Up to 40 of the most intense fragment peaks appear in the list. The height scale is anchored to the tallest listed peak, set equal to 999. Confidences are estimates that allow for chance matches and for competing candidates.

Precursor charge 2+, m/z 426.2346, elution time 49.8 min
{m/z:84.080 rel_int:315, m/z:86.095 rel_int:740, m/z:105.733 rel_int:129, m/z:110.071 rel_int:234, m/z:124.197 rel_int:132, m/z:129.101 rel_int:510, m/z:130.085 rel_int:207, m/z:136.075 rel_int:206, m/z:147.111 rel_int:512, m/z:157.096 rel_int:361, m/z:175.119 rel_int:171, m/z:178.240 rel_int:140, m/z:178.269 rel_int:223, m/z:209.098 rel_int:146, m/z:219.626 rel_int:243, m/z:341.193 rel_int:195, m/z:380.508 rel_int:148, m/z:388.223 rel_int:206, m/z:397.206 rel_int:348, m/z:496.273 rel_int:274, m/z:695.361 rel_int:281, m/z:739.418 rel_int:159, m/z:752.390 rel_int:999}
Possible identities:
* VGAQVSYK (98%)
Chemical formula: C38H62N10O12
Precursor mass error: -0.3 ppm
Intensity explained: 58%
Bonds covered: 5 of 7
Observed mass: 850.455 Da
Assignments: 84.080 (Imm-K-NH3), 129.101 (a(2)), 130.085 (y(1)-NH3), 136.075 (Imm-Y), 147.111 (y(1)), 157.096 (b(2)), 397.206 (y(3)), 496.273 (y(4)), 695.361 (y(6)), 752.390 (y(7))

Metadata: Experimental condition: organism: Saccharomyces cerevisiae. Digestion protease: trypsin. Tandem mass spectra were obtained by HCD.